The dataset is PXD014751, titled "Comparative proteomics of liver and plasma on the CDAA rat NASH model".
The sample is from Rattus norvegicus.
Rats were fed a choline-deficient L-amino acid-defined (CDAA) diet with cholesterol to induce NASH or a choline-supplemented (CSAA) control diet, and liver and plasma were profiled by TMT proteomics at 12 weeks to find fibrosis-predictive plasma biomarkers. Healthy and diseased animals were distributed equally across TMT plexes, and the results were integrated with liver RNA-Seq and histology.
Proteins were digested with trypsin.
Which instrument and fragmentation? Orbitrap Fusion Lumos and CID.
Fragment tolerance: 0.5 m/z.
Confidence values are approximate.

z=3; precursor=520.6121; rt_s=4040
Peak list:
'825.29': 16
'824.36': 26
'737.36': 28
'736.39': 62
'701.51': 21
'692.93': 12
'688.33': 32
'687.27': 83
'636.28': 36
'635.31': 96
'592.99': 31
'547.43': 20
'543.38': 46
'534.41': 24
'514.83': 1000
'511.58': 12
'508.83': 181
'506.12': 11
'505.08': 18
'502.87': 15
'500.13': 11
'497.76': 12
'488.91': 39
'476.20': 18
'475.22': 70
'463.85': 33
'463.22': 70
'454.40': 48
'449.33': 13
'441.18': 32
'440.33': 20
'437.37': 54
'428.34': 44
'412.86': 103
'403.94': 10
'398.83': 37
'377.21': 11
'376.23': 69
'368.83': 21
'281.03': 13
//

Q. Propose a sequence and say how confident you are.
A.
* (+229.16)-SASPDHTC(+57.02)VK(+229.16) (0.99)

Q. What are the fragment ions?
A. 368.83 is y4^2, 376.23 is y1, 377.21 is y1 iso1, 412.86 is b6^2, 437.37 is y5^2, 463.22 is b7^2, 514.83 is parent-H2O^3, 592.99 is b9^2, 635.31 is y3, 636.28 is y3 iso1, 687.27 is b5, 688.33 is b5 iso1, 736.39 is y4, 737.36 is y4 iso1, 824.36 is b6, 825.29 is b6 iso1

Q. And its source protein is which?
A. medium-chain acyl-CoA ligase (Acsm1, A0A0G2K125), residues 285 to 294; it is shared, with other genes numbering 1.

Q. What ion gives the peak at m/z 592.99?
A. It is b9^2 at m/z 592.99: the first 9 residues (SASPDHTCV), charge 2+.